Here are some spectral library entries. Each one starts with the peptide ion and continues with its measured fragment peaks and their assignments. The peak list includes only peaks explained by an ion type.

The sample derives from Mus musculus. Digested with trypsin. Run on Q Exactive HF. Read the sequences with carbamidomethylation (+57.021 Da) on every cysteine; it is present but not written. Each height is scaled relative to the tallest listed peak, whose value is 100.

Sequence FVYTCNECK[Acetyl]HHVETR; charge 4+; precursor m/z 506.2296
175.1188	17	y1
219.1494	100	a2
237.1232	20	internal YT-CO
247.1450	21	b2
265.1183	17	internal YT
276.1671	54	y2
405.2035	22	y3
504.2761	33	y4
610.2891	19	y9-H2O 2+
610.7933	22	y9-H2O 2+ M+1
641.3392	65	y5
676.3082	41	y10 2+
747.8114	19	y11-NH3 2+
756.3298	22	y11 2+
756.8275	31	y11 2+ M+1
778.3940	29	y6
806.8451	20	y12 2+
Conf.: 0.99

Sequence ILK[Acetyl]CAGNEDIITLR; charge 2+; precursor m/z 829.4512
126.0915	100	imm K(ac)-NH3
175.1191	25	y1
199.1816	24	a2
284.1961	24	internal LK[Acetyl]
331.1429	18	internal K[Acetyl]C
389.2497	24	y3
397.2846	46	b3
502.3327	19	y4
615.4183	32	y5
730.4439	14	y6
1030.5549	53	y9
1101.5844	76	y10
1261.6193	84	y11
Conf.: 0.95

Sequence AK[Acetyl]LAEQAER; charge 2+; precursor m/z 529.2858
86.0970	4	imm L/I
126.0915	100	imm K(ac)-NH3
157.1334	2	internal LA-CO
175.1191	14	y1
185.1271	2	internal LA
225.1231	15	b2-NH3
242.1498	59	b2
256.2017	7	internal K[Acetyl]L-CO
284.1960	4	internal K[Acetyl]L
329.1429	3	internal AEQ
355.2335	12	b3
375.1985	5	y3
503.2554	12	y4
632.2998	15	y5
703.3354	58	y6
799.3915	3	y7-NH3
816.4210	65	y7
Conf.: 0.99